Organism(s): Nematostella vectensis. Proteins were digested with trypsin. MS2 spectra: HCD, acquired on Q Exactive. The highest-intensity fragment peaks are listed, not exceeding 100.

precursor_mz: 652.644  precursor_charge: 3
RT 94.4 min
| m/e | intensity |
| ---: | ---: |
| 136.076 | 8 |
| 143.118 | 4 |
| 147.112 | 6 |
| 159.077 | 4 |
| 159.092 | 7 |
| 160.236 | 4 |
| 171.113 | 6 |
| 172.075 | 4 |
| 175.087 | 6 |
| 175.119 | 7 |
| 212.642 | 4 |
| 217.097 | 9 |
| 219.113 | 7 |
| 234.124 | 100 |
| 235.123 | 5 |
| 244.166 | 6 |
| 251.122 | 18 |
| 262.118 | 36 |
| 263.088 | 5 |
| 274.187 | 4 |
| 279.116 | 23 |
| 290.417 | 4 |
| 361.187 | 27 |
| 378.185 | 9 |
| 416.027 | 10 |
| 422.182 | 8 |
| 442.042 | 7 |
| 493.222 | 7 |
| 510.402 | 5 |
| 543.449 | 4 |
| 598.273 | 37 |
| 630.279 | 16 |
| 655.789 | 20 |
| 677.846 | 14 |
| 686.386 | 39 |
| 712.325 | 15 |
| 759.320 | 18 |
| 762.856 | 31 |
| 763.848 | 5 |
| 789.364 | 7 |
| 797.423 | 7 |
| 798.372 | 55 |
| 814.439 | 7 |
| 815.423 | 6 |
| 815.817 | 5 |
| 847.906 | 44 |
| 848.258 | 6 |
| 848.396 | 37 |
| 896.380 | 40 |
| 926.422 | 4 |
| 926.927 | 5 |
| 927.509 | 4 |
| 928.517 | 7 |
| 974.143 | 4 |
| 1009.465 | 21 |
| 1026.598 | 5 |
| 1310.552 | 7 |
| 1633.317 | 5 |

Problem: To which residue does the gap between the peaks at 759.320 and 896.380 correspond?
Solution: Spacing 137.060 -> histidine (H), residue mass 137.059.

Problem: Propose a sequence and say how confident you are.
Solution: NFVATLDWLHEHAC[+57.0215]SR - 0.99

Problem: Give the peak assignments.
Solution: y1 at 175.12, y3 at 422.18, y4 at 493.22, y5 at 630.28, y6 at 759.32, y7 at 896.38, y8 at 1009.47, y9++ at 598.27, y10++ at 655.79, y11++ at 712.33, y12++ at 762.86, y13++ at 798.37, b2 at 262.12, b3 at 361.19, y13-H2O++ at 789.36, a2 at 234.12, int. VA-CO at 143.12, int. VA at 171.11, Imm-W at 159.09
Probable second peptide in the scan: MFVLQPVTDVR, charge 2, m/z 652.86; its peaks: y2 at 274.19, b2 at 279.12, b3 at 378.19, y6 at 686.39, y7 at 814.44, y9 at 1026.60